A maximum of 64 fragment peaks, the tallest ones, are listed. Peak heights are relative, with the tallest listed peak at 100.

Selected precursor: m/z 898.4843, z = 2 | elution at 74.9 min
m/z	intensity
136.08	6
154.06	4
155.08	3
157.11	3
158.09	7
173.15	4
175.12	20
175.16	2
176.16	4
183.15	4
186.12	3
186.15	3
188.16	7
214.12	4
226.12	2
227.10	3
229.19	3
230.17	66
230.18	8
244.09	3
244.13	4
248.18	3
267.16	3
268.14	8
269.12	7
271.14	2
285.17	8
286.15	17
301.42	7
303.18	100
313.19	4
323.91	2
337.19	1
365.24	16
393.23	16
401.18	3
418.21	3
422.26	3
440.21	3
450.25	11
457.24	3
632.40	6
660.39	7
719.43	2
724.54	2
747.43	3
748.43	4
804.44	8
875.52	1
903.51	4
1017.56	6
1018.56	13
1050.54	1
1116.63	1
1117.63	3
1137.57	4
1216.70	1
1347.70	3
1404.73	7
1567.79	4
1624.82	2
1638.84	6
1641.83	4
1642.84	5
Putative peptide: [TMT6plex]-YGPLSGVNVVYDQR
P(correct): 99%
Not ruled out: none found
PTMs: a TMT 6/10/11-plex tag on the N-terminus | Molecular formula: C78[13C]4H127N20[15N]O24 | Mass error: +4.1 ppm | Intensity explained: 71% | Cleavages seen: 11 of 13 | From protein: Transformer-2 protein homolog alpha (Tra2a, Q6PFR5) | Residues: 140-153 | Measured neutral mass: 1794.954 Da
Annotation:
ion	m/z
Imm-Y	136.08
int GP	155.08
y1-H2O	157.11
y1-NH3	158.09
y1	175.12
int VN-CO	186.12
int VN	214.12
int SGV-H2O	226.12
intact tag	230.17
int DQ	244.09
int SGV	244.13
int GVN	271.14
y2-H2O	285.17
y2-NH3	286.15
y2	303.18
int VNV	313.19
a1	365.24
b1	393.23
y3-NH3	401.18
y3	418.21
a2	422.26
b2	450.25
a4	632.40
b4	660.39
a5	719.43
b5	747.43
b6	804.44
a7	875.52
b7	903.51
b8	1017.56
b9	1116.63

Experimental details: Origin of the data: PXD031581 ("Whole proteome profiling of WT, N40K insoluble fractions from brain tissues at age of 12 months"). Source species: Mus musculus. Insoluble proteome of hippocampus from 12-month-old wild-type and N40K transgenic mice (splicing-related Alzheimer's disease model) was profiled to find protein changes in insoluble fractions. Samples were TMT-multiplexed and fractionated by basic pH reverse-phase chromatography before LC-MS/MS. Hippocampus extracted with RIPA; insoluble pellet in 8 M urea/2% SDS, in-gel digestion, TMT labeling, basic pH RP-HPLC into 80 fractions, 2.5 h C18 nanoLC gradient, Q Exactive HF data-dependent MS/MS. Recorded for this sample: run type: fraction series; material: hippocampus; time: 12 months of age; extract: RIPA-insoluble fraction (8 M urea, 2% SDS); tmt mix: wild type and N40K transgenic; fraction: 15. For digestion, trypsin was used. Acquired on Q Exactive HF with HCD.